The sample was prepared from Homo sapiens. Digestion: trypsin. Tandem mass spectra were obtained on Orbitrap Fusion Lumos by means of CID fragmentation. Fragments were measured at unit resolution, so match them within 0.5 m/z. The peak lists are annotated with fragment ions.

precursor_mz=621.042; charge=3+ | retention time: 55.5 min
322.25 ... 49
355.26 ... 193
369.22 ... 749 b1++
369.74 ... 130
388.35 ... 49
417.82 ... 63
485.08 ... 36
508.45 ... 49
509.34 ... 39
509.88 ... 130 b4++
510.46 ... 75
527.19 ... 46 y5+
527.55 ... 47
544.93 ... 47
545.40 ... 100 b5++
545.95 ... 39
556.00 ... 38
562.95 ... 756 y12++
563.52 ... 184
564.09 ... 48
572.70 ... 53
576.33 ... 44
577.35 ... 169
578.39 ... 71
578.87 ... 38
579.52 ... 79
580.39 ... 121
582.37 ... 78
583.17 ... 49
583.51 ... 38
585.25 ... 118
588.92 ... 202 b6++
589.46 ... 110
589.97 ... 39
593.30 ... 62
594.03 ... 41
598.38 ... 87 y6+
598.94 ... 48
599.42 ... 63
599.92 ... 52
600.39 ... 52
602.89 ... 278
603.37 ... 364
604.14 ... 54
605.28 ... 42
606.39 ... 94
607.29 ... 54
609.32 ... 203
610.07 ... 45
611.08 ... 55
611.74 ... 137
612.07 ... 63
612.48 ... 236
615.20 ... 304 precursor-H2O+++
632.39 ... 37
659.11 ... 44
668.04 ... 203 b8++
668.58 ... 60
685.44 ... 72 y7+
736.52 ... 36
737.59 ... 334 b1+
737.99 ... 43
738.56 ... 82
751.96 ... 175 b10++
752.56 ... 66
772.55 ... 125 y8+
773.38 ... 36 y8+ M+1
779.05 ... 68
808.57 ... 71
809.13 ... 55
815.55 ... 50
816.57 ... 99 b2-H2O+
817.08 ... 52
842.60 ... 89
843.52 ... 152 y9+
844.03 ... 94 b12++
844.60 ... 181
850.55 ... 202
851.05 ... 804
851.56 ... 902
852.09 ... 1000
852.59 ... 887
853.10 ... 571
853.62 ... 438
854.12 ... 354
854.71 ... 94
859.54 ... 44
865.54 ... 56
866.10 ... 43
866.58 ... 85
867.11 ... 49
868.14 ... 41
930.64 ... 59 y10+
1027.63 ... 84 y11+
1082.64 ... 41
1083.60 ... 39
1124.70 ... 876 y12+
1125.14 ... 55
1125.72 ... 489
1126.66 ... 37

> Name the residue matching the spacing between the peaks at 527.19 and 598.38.
It works out to 71.19, which fits alanine (A) (residue mass 71.04).

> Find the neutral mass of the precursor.
Using (m/z − 1.00728) × 3, the mass is 1860.104 Da.

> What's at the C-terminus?
R (arginine).

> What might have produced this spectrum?
(tmtpro)-K(tmtpro)PPSASSAPALAR
Reliability: very strong, 99%
Close rivals: -